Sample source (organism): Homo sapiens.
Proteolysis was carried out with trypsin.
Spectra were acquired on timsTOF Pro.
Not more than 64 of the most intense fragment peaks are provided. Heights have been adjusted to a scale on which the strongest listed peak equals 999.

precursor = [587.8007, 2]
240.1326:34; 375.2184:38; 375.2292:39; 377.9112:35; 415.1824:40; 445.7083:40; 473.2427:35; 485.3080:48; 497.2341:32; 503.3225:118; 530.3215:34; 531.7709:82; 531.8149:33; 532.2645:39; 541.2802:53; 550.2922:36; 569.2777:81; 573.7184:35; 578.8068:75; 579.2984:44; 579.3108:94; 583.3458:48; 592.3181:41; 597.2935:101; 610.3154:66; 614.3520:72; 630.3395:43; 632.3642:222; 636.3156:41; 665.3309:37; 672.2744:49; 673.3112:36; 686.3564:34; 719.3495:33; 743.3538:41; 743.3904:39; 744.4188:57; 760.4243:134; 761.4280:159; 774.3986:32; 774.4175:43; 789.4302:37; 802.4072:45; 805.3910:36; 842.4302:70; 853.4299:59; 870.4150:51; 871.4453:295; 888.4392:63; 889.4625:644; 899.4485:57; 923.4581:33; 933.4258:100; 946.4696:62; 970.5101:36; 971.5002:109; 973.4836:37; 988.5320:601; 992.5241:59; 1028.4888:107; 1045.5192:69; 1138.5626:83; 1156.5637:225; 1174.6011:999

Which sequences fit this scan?
GEVEQEKLDK [very high, 99%]

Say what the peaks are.
m/z 1174.6011: precursor
m/z 889.4625: y(7)
m/z 988.5320: y(8)
m/z 871.4453: y(7)-H2O
m/z 632.3642: y(5)
m/z 760.4243: y(6)
m/z 503.3225: y(4)
m/z 971.5002: y(8)-NH3
m/z 1028.4888: b(9)
m/z 579.3108: precursor-H2O++ 13C
m/z 578.8068: precursor-H2O++
m/z 614.3520: y(5)-H2O
m/z 672.2744: b(6)
m/z 485.3080: y(4)-H2O
m/z 579.2984: precursor-NH3++
m/z 415.1824: b(4)
m/z 743.3904: y(6)-NH3
m/z 375.2292: y(3)
m/z 550.2922: y(9)-H2O++
m/z 970.5101: y(8)-H2O

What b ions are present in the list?
b4, b6 and b9.

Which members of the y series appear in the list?
y3, y4, y5, y6, y7 and y8.

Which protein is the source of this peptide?
Plasma membrane calcium-transporting ATPase 4 (ATP2B4, P23634), residues 736 to 745.